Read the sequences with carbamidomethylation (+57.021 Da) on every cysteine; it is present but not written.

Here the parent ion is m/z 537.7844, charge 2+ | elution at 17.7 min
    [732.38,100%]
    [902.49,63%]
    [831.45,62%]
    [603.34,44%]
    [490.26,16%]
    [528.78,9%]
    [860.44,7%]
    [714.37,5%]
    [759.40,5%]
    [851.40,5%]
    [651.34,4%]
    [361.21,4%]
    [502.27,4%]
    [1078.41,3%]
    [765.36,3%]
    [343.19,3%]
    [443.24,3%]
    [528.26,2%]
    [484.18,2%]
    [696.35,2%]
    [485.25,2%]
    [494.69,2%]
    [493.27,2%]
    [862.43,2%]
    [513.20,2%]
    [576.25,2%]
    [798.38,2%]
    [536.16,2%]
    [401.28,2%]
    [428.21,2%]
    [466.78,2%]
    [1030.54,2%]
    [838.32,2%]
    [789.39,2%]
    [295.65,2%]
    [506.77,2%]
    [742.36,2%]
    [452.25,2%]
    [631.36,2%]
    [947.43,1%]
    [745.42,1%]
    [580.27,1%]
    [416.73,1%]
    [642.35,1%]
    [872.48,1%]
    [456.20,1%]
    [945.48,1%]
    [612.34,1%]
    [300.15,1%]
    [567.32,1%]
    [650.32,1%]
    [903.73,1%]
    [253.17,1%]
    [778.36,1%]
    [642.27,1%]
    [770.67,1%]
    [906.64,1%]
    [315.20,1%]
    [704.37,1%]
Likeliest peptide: ATAVELESVR (confidence 99%)
PTMs: none; Formula: C45H79N13O17; Bond coverage: 7 of 9; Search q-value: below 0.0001; Protein: Uncharacterized protein (PDIGIT_LOCUS4824, A0A9W4XNP3); Protein's organism: Periconia digitata; Measured neutral mass: 1073.554 Da; Order not shown by the fragments: S8-R10
Ion assignments: int. AVE at 300.15, a4+ at 315.20, b4+ at 343.19, y3+ at 361.21, y4+ at 490.26, y9-H2O++ at 493.27, y9++ at 502.27, prec-H2O++ at 528.78, y5+ at 603.34, b7-H2O+ at 696.35, y6+ at 732.38, y7+ at 831.45, y8+ at 902.49

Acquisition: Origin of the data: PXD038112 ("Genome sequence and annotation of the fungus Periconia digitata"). Source species: Periconia digitata. Experimental condition: strain: Y3 (CNCM I-4278); material: mycelium. The protease used was trypsin. The peptides were measured on timsTOF Pro.